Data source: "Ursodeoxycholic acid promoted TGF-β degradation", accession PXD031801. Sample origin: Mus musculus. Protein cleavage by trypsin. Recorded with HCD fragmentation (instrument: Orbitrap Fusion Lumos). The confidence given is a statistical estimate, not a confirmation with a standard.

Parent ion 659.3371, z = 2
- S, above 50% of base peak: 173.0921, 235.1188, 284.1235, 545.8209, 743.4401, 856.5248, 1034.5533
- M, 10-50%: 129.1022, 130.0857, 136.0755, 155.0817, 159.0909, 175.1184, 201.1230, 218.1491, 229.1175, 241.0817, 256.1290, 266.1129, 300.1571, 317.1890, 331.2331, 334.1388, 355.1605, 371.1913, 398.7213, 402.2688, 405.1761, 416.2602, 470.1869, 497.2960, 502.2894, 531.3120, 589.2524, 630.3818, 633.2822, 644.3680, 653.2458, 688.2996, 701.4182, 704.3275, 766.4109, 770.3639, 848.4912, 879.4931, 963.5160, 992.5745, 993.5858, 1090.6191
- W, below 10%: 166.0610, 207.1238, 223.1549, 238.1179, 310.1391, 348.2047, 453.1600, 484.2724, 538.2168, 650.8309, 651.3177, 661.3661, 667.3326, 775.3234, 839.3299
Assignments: y1-H2O at 129.10, y1-NH3 at 130.09, y2-NH3 at 201.12, y2 at 218.15, a2 at 256.13, b2-H2O at 266.11, b2 at 284.12, int AVE at 300.16, y3 at 331.23, int ADF at 334.14, b3 at 355.16, int AVEA at 371.19, y4 at 402.27, int ADFA at 405.18, b4-NH3 at 453.16, b4 at 470.19, y5 at 531.31, y6 at 630.38, b6 at 688.30, y7 at 701.42, y8 at 848.49, y9 at 963.52, y10 at 1034.55
Putative peptide: [+26.0157]-EQADFAVEALAK, probable
Calculated monoisotopic mass: 1316.6612 Da
Intensity explained: 40%
Backbone bonds with an ion: 9 of 11
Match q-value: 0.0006
Species: Mus musculus
Order not shown by the fragments: E1-Q2, A11-K12